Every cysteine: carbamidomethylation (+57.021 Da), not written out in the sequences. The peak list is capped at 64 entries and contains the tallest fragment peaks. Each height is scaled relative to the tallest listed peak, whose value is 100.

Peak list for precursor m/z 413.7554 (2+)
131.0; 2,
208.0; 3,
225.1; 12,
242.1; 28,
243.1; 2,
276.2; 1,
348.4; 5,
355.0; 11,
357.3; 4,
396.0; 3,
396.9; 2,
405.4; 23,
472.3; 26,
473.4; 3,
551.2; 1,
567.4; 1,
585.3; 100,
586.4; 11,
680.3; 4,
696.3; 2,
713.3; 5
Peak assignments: [(276.2, "y2 +EK"), (472.3, "y4 +PV"), (585.3, "y5 +I"), (713.3, "y6 +Q"), (242.1, "b2 +LQ"), (355.0, "b3 +I"), (551.2, "b5 +PV"), (680.3, "b6 +E"), (696.3, "y6-NH3"), (225.1, "b2-NH3"), (473.4, "y4 M+1"), (586.4, "y5 M+1")]
First choice: LQIPVEK - 99%
PTMs: none
Formula: C38H67N9O11
Cleavages seen: 5 of 6
Residues whose order the peaks leave open: P4-V5

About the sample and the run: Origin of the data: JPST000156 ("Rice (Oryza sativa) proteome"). Organism: Oryza sativa. Recorded for this sample: material: undifferentiated cultured cells; extract: tryptic digest; fraction: SCX fraction 2. Proteolysis was carried out with trypsin. The instrument was LTQ Orbitrap. Fragment tolerance: 0.5 m/z.